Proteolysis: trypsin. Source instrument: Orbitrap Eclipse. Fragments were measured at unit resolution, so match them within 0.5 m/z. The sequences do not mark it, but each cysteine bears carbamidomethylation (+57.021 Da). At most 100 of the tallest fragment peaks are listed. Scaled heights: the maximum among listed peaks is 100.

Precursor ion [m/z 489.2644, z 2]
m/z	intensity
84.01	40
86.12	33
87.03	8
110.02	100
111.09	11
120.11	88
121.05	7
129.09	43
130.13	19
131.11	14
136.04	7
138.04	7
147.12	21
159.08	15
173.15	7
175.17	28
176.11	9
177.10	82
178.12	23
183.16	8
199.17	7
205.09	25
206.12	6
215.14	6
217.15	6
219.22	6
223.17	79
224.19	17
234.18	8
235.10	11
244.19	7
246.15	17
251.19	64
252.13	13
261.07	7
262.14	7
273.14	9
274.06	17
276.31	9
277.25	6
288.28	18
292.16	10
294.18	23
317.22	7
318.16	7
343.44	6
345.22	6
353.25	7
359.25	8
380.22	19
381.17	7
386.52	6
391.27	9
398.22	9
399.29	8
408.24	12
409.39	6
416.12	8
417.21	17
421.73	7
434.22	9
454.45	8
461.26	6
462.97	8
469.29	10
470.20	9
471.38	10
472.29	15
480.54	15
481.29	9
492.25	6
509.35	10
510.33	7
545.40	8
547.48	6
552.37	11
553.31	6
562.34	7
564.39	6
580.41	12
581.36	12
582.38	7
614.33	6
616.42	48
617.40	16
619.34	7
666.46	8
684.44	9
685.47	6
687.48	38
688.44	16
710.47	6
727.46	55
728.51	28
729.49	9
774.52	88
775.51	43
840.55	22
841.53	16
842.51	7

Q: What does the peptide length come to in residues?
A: Length: 8 residues.

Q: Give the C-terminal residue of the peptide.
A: K = lysine.

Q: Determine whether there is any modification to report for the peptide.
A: None to report.

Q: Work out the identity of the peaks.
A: y1 = 147.12, y2 = 294.18, y3 = 408.24, y4 = 509.35, y5 = 580.41, y6 = 727.46, y7 = 840.55, b2 = 251.19, b3 = 398.22, b4 = 469.29, b6 = 684.44, y1-H2O = 129.09, y3-NH3 = 391.27, y4-NH3 = 492.25, y5-H2O = 562.34, y6-NH3 = 710.47, b3-H2O = 380.22, b5-H2O = 552.37, b6-H2O = 666.46, a2 = 223.17, prec-H2O²⁺ = 480.54, L/I immonium = 86.12, F immonium = 120.11, y6 M+1 = 728.51

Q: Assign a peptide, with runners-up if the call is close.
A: HLFATNFK, high

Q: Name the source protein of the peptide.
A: Microprotein domain-containing protein (TGME49_208440, A0A125YPQ5), residues 166 to 173.

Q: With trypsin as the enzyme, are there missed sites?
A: None were missed.